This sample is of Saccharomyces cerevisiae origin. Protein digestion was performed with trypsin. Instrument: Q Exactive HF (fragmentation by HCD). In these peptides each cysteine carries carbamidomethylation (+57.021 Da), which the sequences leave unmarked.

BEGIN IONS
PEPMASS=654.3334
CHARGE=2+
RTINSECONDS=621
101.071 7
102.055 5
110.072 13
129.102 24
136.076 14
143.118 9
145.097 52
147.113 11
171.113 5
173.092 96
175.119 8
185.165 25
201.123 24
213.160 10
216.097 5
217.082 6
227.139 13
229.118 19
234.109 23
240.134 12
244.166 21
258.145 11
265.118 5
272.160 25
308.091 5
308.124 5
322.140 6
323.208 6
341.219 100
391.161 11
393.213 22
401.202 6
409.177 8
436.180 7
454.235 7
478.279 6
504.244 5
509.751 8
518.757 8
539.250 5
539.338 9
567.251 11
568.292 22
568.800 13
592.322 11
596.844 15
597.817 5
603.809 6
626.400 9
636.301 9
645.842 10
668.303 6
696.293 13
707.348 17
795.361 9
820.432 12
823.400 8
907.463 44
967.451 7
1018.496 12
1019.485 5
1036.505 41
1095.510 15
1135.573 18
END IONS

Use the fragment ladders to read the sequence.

The precursor is at m/z 654.3334, its charge is 2+, and its neutral mass is 1306.652 Da.

y ions read from the C-terminal end; the starting point is water plus a proton (19.018):
y1 147.113: +128.095 = K
y2 244.166: +97.053 = P
y3 341.219: +97.053 = P
y4 478.279: +137.060 = H
y5 592.322: +114.043 = N
y6 707.348: +115.026 = D
y7 820.432: +113.084 = L/I
y8 907.463: +87.031 = S
y9 1036.505: +129.042 = E
y10 1135.573: +99.068 = V
End of the y ladder to MH+: 172.09 = a gap that could be A + T

We read the b series from the N-terminus, starting from a proton (1.007):
b2 173.092: +172.085 = a gap that could be A + T
b3 272.160: +99.068 = V
b4 401.202: +129.042 = E
b? 967.451: +566.249 = a gap (residues unknown)
Taking water and the last b ion from MH+ leaves 322.20 = a gap (residues unknown)

Sequence with mass gaps: <gap 172.085>VESLDNHPPK. L stands for leucine or isoleucine, which have the same mass.

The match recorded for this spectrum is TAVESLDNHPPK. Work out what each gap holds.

TA weighs 172.085, for the gap of 172.085.
Total: 1306.652 Da calculated, 1306.652 Da from the precursor.

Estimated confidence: 99%
Fragment matches: 102.06 = Imm-E, 110.07 = Imm-H, 129.10 = y1-H2O, 143.12 = internal-AV-CO, 145.10 = a2, 147.11 = y1, 171.11 = internal-AV, 173.09 = b2, 201.12 = internal-SL, 217.08 = internal-ES, 227.14 = y2-NH3, 229.12 = internal-VE, 244.17 = y2, 272.16 = b3, 323.21 = y3-H2O, 341.22 = y3, 401.20 = b4, 454.24 = y8^2+, 478.28 = y4, 509.75 = y9-H2O^2+, 518.76 = y9^2+, 568.29 = y10^2+, 592.32 = y5, 603.81 = y11^2+, 707.35 = y6, 820.43 = y7, 907.46 = y8, 967.45 = b9, 1018.50 = y9-H2O, 1019.49 = y9-NH3, 1036.51 = y9, 1135.57 = y10